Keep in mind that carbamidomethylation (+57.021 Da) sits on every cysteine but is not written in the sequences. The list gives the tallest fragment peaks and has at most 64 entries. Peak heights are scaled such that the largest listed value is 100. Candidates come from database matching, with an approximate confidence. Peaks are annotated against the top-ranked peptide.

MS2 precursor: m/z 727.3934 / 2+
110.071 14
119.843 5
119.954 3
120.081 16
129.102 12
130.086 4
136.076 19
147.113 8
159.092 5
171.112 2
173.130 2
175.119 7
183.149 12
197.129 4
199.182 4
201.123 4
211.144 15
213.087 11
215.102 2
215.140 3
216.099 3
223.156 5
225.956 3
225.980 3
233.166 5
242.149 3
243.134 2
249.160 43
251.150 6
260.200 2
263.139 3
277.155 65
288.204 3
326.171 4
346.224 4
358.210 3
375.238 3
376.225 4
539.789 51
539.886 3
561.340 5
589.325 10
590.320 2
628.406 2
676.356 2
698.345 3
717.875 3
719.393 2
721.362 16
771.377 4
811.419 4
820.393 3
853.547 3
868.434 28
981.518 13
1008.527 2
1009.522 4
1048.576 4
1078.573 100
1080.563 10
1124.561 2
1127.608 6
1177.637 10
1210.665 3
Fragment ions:
y1 175.119
y3 375.238
y5 561.340
y6 721.362
y7 868.434
y8 981.518
y9 1078.573
y9++ 539.789
y10 1177.637
y10++ 589.325
b2 277.155
b3 376.225
b3-H2O 358.210
a2 249.160
int VT-CO 173.130
int PL-CO 183.149
int VP 197.129
int VT 201.123
int PL 211.144
int YV 263.139
Imm-F 120.081
Imm-Y 136.076
Candidate sequences:
* LYVPLFCSVVTR (good)
Molecular formula: C68H108N16O17S | Precursor mass error: -5.3 ppm | Share of listed intensity explained: 71% | Bond coverage: 8 of 11 | Measured neutral mass: 1452.772 Da | Order not fixed by the main ion series: L1-Y2, S8-V9, V10-T11

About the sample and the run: Taxonomy: Scophthalmus maximus. Conditions of this sample: material: liver lipid droplets; time: 48 hours post-injection; treatment: PBS injection (control). The proteins had been digested by trypsin. Mass spectrometer Q Exactive HF, fragmentation HCD.